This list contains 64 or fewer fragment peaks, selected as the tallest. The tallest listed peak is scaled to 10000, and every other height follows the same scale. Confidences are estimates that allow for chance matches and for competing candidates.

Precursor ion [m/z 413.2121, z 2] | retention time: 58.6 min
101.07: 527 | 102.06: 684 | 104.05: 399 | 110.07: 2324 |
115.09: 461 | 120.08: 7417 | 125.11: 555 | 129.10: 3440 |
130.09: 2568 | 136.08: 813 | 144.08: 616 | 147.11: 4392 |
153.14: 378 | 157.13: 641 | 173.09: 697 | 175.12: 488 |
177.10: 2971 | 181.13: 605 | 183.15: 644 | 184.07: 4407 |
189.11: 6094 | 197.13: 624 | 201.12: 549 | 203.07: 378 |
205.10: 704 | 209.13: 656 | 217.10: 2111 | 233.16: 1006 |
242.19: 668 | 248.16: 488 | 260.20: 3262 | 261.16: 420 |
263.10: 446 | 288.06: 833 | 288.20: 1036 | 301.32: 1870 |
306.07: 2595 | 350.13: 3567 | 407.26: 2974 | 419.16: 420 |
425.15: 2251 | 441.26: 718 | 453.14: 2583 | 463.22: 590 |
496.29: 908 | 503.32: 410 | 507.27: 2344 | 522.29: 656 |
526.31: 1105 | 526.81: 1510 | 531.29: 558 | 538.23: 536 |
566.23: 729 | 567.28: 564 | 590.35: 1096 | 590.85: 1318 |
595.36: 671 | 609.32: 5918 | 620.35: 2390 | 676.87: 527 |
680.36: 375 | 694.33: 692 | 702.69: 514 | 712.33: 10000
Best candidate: LCSDFLK
How sure: firm, 99%
Formula: C37H60N8O11S
Theoretical neutral mass: 824.4102 Da
Error: -0.7 ppm
Explained intensity: 61%
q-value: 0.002
Neutral mass: 824.410 Da
Order not fixed by the main ion series: none
Assigned peaks:
147.11  y1 +K
260.20  y2 +L
407.26  y3 +F
522.29  y4 +D
609.32  y5 +S
712.33  y6 +C
217.10  b2 +LC
419.16  b4 +SD
566.23  b5 +F
129.10  y1-H2O
130.09  y1-NH3
242.19  y2-H2O
694.33  y6-H2O
189.11  a2
538.23  a5
203.07  int. SD
233.16  int. FL-CO
261.16  int. FL
263.10  int. DF
288.06  int. CSD-H2O
306.07  int. CSD
350.13  int. SDF
453.14  int. CSDF
463.22  int. SDFL
120.08  imm. F

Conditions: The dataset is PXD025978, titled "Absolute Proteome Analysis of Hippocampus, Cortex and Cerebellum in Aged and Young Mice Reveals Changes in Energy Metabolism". The sample derives from Mus musculus. Sample details: strain: C57BL/10J; extract: SDS lysate, MED FASP LysC and trypsin digest. The protease here was trypsin. Acquisition: HCD on Q Exactive HF.